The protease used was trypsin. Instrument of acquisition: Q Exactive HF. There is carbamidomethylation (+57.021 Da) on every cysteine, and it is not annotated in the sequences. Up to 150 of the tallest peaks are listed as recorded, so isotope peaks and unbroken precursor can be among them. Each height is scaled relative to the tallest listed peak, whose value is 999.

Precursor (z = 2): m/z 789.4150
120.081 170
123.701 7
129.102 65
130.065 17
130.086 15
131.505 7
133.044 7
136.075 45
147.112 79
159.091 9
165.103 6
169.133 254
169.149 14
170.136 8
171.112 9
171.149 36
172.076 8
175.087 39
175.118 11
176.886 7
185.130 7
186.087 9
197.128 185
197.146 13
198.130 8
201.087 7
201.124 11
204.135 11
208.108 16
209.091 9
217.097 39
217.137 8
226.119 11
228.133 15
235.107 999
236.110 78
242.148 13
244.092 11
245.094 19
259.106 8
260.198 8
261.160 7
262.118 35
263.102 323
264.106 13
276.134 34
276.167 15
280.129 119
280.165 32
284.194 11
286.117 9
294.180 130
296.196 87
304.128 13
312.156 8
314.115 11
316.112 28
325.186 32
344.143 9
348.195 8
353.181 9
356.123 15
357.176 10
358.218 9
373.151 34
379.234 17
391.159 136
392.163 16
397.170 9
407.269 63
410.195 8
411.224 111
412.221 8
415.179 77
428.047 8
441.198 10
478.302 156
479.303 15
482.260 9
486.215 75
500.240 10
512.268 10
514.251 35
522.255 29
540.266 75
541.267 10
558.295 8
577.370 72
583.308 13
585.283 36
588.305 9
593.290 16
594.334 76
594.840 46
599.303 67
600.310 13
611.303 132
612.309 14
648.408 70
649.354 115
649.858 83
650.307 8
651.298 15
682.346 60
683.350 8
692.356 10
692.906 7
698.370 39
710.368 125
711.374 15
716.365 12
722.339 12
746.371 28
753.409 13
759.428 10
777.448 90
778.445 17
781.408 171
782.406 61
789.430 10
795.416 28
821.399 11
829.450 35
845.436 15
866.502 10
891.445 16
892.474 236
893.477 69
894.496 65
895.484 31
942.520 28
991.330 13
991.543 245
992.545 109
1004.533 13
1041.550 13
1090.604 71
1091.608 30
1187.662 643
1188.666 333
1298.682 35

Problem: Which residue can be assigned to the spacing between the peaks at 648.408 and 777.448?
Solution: For a gap of 129.040, the match is glutamate (E), with residue mass 129.043.

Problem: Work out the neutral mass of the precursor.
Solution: It comes to 1576.815 Da, via (m/z − 1.00728) × 2.

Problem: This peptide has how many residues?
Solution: Its length is 14 residues.

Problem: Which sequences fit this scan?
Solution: DFQPVVDEAVALFK (99%)

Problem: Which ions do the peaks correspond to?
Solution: 147.112 y1 +K, 294.180 y2 +F, 478.302 y4 +AL, 577.370 y5 +V, 648.408 y6 +A, 777.448 y7 +E, 892.474 y8 +D, 991.543 y9 +V, 1090.604 y10 +V, 1187.662 y11 +P, 594.334 y11^2, 263.102 b2 +DF, 391.159 b3 +Q, 129.102 y1-H2O, 130.086 y1-NH3, 649.354 y12-H2O^2, 245.094 b2-H2O, 373.151 b3-H2O, 235.107 a2, 169.133 internal-PV-CO, 171.112 internal-AV, 185.130 internal-AL, 197.128 internal-PV, 201.087 internal-EA, 226.119 internal-QP, 242.148 internal-AVA, 261.160 internal-LF, 276.134 internal-FQ, 284.194 internal-VAL, 296.196 internal-PVV, 316.112 internal-DEA, 325.186 internal-QPV, 344.143 internal-VDE, 411.224 internal-PVVD, 415.179 internal-VDEA, 540.266 internal-PVVDE, 611.303 internal-PVVDEA, 120.081 Imm-F, 170.136 internal-PV-CO isotope, 198.130 internal-PV isotope, 236.110 a2 isotope, 264.106 b2 isotope, 392.163 b3 isotope, 479.303 y4 isotope, 541.267 internal-PVVDE isotope, 594.840 y11^2 isotope, 612.309 internal-PVVDEA isotope, 649.858 y12-H2O^2 isotope, 778.445 y7 isotope, 893.477 y8 isotope, 992.545 y9 isotope, 1091.608 y10 isotope, 1188.666 y11 isotope

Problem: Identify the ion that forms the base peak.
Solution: The peak at m/z 235.107 is the ion a2, which here means the first 2 residues (DF), charge 1+, minus CO.

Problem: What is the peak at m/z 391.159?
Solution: That peak, m/z 391.159, is b3: the first 3 residues (DFQ), charge 1+.

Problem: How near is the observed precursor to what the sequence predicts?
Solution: Error in ppm: +1.1 (calculated m/z 789.4141).